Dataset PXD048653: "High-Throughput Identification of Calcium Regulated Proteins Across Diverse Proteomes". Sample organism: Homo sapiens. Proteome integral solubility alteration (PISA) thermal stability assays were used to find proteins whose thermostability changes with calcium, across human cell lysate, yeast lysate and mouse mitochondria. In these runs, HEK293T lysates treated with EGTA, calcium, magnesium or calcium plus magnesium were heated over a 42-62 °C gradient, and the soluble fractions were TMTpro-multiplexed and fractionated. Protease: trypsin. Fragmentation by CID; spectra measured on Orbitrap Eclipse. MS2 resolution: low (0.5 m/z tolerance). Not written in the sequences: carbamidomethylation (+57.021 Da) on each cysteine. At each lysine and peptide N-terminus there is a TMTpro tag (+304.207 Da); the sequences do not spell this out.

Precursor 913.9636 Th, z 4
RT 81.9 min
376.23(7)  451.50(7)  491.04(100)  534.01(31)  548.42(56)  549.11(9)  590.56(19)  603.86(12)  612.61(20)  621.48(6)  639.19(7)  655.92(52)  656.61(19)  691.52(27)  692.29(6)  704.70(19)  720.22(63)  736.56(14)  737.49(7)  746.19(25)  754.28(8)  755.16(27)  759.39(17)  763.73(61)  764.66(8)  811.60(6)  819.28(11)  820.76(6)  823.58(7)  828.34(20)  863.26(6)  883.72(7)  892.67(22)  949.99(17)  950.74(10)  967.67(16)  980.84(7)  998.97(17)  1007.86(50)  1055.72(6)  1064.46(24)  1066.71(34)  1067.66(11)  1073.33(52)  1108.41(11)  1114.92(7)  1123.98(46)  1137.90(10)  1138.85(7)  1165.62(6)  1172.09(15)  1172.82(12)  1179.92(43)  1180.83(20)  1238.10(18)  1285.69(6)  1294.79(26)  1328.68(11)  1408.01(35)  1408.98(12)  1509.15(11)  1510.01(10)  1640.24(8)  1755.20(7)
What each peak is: y1 at 451.50; y2 at 883.72; y3 at 980.84; y3 2+ at 491.04; y4 2+ at 548.42; y5 2+ at 612.61; y6 2+ at 655.92; y7 2+ at 691.52; y8 2+ at 720.22; y9 2+ at 763.73; y10 2+ at 828.34; y13 2+ at 1007.86; y14 2+ at 1073.33; y15 2+ at 1123.98; y17 2+ at 1238.10; y18 3+ at 863.26; b1 at 376.23; b4 at 621.48; b5 at 736.56; b6 at 823.58; b8 at 967.67; b9 at 1066.71; b9 2+ at 534.01; b10 2+ at 590.56; b11 at 1294.79; b12 at 1408.01; b12 2+ at 704.70; b13 2+ at 755.16; b14 2+ at 820.76; b15 at 1755.20; b19 2+ at 1108.41; b21 2+ at 1172.09; y15-H2O 2+ at 1114.92; b13-H2O 2+ at 746.19; b14-H2O 2+ at 811.60; b18-H2O 2+ at 1055.72; b7-H2O or y11 2+ at 892.67; y14-H2O 2+ or b18 2+ at 1064.46; b10 or y16 2+ at 1179.92; b13 or y9-NH3 at 1509.15; b5 isotope at 737.49; b9 isotope at 1067.66; b12 isotope at 1408.98
Possible peptides:
- ATGSDSSGVIDLTMDDEESGASQDPKK [99%]
Mass error: +0.3 ppm; Backbone bonds with an ion: 22 of 26; Protein match: Activating transcription factor 7-interacting protein 1 (ATF7IP, Q6VMQ6); Protein positions: 958-984; Taxon: Homo sapiens; Measured neutral mass: 3651.825 Da; Residues the ladder does not order: T2-S4, S7-G8, D16-E17